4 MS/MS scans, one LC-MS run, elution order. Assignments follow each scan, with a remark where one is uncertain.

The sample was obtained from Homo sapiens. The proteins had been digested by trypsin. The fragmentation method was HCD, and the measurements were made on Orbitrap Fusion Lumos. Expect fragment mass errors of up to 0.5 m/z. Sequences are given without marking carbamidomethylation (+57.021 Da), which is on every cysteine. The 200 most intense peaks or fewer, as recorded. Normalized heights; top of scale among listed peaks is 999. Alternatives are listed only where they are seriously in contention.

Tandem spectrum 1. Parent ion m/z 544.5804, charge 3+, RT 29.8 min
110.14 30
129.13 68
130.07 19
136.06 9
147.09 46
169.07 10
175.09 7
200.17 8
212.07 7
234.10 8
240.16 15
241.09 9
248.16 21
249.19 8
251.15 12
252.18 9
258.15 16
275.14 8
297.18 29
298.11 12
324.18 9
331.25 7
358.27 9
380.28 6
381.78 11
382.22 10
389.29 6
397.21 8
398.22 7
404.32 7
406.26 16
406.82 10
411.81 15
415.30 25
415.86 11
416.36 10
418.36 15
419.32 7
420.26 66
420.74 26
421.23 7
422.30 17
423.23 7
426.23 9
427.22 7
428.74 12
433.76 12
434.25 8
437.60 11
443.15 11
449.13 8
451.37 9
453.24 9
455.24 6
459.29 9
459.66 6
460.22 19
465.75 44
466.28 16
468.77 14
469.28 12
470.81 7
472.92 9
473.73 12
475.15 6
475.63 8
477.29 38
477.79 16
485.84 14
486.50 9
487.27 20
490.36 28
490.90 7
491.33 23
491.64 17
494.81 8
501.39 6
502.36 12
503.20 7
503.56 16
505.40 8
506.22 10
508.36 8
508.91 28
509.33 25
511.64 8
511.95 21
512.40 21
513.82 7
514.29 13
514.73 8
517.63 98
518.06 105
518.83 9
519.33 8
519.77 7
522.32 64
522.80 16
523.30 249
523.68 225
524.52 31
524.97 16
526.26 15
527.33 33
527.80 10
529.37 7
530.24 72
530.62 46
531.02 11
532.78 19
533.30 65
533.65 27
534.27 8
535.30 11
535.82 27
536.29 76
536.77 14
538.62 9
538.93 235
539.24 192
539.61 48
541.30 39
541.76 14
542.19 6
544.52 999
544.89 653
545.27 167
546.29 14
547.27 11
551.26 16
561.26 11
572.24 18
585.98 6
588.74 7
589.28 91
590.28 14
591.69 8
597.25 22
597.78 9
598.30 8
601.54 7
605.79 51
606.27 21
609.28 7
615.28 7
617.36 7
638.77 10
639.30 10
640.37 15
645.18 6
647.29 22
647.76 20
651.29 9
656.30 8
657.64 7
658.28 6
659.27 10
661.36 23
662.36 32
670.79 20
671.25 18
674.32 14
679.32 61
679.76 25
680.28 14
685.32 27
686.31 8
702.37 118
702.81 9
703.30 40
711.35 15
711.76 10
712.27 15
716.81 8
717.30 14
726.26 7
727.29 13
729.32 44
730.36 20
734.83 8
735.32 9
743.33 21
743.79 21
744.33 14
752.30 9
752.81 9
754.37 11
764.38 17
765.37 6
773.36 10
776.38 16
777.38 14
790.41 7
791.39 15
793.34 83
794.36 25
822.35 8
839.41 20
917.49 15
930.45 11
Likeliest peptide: [+43.0058]-RMEELHNQEM[+15.9949]QK
Assignment confidence: 65%
Neutral mass: 1630.719 Da
Ions assigned: 147.09 y1, 275.14 y2, 551.26 y4, 679.32 y5, 793.34 y6, 930.45 y7, 465.75 y7²⁺, 522.32 y8²⁺, 200.17 b1, 460.22 b3, 589.28 b4, 702.37 b5, 839.41 b6, 420.26 b6²⁺, 477.29 b7²⁺, 541.30 b8²⁺, 605.79 b9²⁺, 679.76 b10²⁺, 743.33 b11²⁺, 129.13 y1-H2O, 685.32 b5-NH3, 538.93 precursor-H2O³⁺, 110.14 imm. H, 590.28 b4 isotope, 686.31 b5-NH3 isotope, 794.36 y6 isotope

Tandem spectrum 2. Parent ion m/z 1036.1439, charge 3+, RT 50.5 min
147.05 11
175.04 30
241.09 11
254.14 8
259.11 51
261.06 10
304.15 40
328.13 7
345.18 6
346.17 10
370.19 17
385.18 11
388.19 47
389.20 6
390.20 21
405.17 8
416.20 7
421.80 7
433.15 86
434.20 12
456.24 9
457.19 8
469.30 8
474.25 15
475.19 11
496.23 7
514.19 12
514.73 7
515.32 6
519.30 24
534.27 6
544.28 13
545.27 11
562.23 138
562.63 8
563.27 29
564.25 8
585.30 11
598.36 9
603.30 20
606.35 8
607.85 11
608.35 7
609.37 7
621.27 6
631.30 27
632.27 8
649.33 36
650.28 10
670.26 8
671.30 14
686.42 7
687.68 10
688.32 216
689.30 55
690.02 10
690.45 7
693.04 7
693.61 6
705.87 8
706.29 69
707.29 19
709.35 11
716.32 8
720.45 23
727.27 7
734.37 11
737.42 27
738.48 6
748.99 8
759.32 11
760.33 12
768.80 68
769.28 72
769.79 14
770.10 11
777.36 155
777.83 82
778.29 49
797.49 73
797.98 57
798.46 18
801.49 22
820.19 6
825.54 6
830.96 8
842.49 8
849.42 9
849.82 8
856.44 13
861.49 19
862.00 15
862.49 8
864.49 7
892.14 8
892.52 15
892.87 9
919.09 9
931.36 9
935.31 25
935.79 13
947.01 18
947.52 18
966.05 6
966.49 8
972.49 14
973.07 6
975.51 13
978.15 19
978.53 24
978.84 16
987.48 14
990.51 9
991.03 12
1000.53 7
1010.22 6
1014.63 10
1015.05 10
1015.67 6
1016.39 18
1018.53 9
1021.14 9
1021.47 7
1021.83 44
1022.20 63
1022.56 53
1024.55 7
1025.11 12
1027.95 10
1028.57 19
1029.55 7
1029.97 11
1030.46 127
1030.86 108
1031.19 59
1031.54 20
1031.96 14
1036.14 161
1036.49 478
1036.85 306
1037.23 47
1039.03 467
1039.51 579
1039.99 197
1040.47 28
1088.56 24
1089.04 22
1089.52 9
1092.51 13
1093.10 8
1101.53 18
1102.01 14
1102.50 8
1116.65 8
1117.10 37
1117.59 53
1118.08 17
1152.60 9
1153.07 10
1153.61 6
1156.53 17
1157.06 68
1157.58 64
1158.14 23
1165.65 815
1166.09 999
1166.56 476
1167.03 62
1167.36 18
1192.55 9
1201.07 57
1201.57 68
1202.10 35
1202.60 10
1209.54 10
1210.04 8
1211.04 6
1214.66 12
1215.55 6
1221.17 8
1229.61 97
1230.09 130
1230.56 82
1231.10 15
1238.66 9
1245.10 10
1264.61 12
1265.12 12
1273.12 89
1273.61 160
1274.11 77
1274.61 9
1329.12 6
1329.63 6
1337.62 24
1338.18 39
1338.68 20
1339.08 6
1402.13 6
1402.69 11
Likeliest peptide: [+43.0058]-MEEESGAPGVPSGNGAPGPKGEGERPAQNEK
Assignment confidence: 80%
Neutral mass: 3105.410 Da
Ions assigned: 390.20 y3, 1157.58 y10, 1039.51 y21²⁺, 1088.56 y22²⁺, 1117.10 y23²⁺, 1165.65 y24²⁺, 777.83 y24³⁺, 1201.07 y25²⁺, 1230.09 y26²⁺, 1273.61 y27²⁺, 1337.62 y28²⁺, 175.04 b1, 304.15 b2, 433.15 b3, 562.23 b4, 649.33 b5, 706.29 b6, 777.36 b7, 1030.46 b10, 631.30 b5-H2O, 688.32 b6-H2O, 434.20 b3 isotope, 632.27 b5-H2O isotope, 650.28 b5 isotope, 689.30 b6-H2O isotope, 707.29 b6 isotope

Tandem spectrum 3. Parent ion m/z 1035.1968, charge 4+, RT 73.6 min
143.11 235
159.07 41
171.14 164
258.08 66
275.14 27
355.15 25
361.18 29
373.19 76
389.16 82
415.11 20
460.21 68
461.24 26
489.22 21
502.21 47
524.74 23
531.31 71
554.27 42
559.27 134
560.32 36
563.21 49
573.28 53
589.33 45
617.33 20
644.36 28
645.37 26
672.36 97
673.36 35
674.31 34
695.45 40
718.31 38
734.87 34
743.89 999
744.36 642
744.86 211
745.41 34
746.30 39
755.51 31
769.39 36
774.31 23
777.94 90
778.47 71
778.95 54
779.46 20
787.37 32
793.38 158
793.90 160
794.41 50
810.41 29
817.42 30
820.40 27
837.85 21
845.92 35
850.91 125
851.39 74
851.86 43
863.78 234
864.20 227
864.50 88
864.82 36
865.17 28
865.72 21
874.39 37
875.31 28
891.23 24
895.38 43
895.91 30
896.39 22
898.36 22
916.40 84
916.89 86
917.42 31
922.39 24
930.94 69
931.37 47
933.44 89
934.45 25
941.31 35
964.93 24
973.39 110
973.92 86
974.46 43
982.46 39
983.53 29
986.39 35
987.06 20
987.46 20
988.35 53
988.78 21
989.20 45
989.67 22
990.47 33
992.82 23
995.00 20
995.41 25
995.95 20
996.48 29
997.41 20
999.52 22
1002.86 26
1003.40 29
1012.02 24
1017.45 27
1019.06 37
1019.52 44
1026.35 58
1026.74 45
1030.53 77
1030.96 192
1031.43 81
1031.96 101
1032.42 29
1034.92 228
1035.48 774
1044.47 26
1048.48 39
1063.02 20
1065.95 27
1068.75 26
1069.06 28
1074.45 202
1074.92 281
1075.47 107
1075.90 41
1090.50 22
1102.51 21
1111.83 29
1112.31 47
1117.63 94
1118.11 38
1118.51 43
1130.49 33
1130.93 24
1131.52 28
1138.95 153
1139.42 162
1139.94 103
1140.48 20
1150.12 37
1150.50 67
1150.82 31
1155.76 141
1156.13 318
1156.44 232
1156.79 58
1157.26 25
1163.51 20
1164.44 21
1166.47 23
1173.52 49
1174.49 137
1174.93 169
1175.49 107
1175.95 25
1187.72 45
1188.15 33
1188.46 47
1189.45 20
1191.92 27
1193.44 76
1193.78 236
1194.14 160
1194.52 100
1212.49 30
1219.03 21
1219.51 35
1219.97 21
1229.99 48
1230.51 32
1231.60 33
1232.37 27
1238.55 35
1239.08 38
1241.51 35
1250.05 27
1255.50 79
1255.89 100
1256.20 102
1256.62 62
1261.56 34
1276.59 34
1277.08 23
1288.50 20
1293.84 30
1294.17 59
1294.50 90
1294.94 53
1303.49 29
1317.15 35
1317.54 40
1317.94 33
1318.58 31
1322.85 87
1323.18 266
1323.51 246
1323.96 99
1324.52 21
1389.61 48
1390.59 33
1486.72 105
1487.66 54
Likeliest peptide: AVSDWIDEQEKGSSEQAESDNMDVPPEDDSKEGAGEQK as its M+1 isotope
Assignment confidence: 85%
Calculated mass: 4135.7560 Da
Neutral mass: 4136.758 Da (M+1 peak)
Residues whose order the peaks leave open: A1-V2, S3-D4, E8-Q9, K11-Q16, S19-D20, N21-M22, P26-E27, S30-K31, G33-E36, Q37-K38
Ions assigned: 275.14 y2, 589.33 y6, 718.31 y7, 933.44 y9, 1048.48 y10, 1163.51 y11, 1389.61 y13, 1486.72 y14, 743.89 y14²⁺, 793.38 y15²⁺, 850.91 y16²⁺, 973.39 y18²⁺, 1074.45 y20²⁺, 1139.42 y21²⁺, 1174.93 y22²⁺, 1117.63 y31³⁺, 1156.13 y32³⁺, 1193.78 y33³⁺, 1255.89 y34³⁺, 1323.18 y36³⁺, 171.14 b2, 373.19 b4, 559.27 b5, 672.36 b6, 787.37 b7, 1044.47 b9, 1173.52 b10, 1156.44 b10-NH3, 143.11 a2, 1031.43 y10-NH3 or y19²⁺, 159.07 imm. W, 560.32 b5 isotope, 673.36 b6 isotope, 934.45 y9 isotope, 1390.59 y13 isotope

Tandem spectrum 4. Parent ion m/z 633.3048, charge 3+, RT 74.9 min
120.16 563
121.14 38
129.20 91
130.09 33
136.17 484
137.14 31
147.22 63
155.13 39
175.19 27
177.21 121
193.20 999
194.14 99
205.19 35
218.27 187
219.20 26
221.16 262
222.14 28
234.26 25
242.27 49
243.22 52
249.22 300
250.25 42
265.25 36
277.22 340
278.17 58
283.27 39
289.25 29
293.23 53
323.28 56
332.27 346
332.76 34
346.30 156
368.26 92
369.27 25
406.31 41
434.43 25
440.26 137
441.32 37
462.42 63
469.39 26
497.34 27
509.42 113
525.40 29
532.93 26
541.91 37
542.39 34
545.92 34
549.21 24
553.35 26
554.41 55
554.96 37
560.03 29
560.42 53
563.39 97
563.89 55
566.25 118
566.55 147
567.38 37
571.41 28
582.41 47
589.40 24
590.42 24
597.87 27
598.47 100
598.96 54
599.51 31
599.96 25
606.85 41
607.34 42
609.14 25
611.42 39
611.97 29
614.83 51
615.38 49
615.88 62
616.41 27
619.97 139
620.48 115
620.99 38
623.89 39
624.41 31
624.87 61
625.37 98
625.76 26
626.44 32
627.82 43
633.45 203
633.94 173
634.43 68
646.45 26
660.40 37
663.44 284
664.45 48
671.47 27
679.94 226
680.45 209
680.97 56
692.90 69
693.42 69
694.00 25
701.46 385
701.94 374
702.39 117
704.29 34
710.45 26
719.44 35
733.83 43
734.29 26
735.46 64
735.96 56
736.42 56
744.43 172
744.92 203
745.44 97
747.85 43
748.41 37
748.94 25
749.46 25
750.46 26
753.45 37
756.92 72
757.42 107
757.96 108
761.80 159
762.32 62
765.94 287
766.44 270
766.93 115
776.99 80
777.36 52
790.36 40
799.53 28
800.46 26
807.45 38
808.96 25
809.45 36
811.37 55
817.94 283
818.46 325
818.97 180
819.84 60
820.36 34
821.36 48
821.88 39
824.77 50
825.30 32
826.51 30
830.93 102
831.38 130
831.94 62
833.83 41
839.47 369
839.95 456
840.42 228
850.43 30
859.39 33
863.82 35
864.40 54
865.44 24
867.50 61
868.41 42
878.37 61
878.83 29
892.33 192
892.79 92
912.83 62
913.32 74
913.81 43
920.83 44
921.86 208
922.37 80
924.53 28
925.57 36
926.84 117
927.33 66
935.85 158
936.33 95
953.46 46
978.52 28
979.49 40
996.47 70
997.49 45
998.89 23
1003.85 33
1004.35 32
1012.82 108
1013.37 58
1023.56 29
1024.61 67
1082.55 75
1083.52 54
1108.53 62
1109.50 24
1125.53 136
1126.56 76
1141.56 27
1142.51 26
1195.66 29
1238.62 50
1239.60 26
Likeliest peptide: GYFEYIEENKYSR[+0.9840]AK
Assignment confidence: 85%
Calculated mass: 1896.8894 Da
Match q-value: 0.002
Neutral mass: 1896.893 Da
Residues whose order the peaks leave open: G1-Y2, E8-K10, Y11-R13, A14-K15
Ions assigned: 218.27 y2, 625.37 y5, 996.47 y8, 1125.53 y9, 563.39 y9²⁺, 1238.62 y10, 619.97 y10²⁺, 701.46 y11²⁺, 765.94 y12²⁺, 839.47 y13²⁺, 221.16 b2, 368.26 b3, 249.22 b4²⁺, 129.20 y1-H2O, 193.20 a2, 120.16 imm. F, 136.17 imm. Y, 369.27 b3 isotope, 997.49 y8 isotope, 1126.56 y9 isotope, 1239.60 y10 isotope